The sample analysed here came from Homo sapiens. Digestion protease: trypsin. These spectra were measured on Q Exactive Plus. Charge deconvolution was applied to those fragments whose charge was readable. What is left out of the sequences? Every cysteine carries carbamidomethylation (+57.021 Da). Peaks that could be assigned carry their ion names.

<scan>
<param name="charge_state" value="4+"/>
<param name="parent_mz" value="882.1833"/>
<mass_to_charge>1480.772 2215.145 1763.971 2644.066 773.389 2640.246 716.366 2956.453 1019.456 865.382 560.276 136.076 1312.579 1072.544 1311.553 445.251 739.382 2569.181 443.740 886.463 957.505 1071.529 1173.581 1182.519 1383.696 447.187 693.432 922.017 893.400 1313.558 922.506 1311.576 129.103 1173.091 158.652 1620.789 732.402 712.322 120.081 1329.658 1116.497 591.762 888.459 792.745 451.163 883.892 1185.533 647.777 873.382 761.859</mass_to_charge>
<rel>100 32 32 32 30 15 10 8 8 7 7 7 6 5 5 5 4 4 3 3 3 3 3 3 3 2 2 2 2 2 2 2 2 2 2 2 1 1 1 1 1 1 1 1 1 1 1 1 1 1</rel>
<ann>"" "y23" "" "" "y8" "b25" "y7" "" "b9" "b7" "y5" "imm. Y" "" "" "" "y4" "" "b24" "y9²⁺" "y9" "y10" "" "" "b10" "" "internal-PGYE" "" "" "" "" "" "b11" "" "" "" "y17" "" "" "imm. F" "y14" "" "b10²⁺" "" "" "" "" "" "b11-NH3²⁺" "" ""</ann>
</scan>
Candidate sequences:
1. KCFSIDNPGYEPEVVAVHPGGDTVAIGGVDGNVR (fairly high)
Mods: only the fixed ones
Mass error: +1.3 ppm
Cleavages seen: 12 of 33
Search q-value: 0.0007
Neutral mass: 3524.704 Da